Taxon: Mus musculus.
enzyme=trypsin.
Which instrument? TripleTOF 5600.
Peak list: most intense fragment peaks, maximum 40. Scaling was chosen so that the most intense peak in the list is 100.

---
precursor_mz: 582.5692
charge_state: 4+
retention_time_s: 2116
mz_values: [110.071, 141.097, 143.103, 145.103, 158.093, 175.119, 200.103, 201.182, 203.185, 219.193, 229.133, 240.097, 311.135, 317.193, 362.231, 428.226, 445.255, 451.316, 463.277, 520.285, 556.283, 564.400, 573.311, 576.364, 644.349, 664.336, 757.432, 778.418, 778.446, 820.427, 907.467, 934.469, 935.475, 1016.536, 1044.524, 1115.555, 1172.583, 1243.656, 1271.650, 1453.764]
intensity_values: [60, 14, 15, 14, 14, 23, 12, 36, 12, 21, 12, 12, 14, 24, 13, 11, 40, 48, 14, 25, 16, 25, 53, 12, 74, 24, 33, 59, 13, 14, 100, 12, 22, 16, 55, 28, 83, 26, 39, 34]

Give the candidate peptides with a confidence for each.
(itraq8)-GTLSDEHAGVISVLAQQAAR
Conf.: very high, 99%

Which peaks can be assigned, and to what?
907.467: b6; 1172.583: b9; 644.349: y6; 110.071: imm. H; 778.418: b5; 1044.524: b7; 573.311: y5; 445.255: y4; 1271.650: b10; 1453.764: b12-H2O; 757.432: y7; 1115.555: b8; 1243.656: a10; 317.193: y3; 175.119: y1; 1016.536: a7; 556.283: y5-NH3; 158.093: y1-NH3; 463.277: b2; 362.231: b1; 576.364: b3; 200.103: internal AQ; 229.133: y2-NH3; 428.226: y4-NH3

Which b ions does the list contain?
b1, b2, b3, b5, b6, b7, b8, b9 and b10.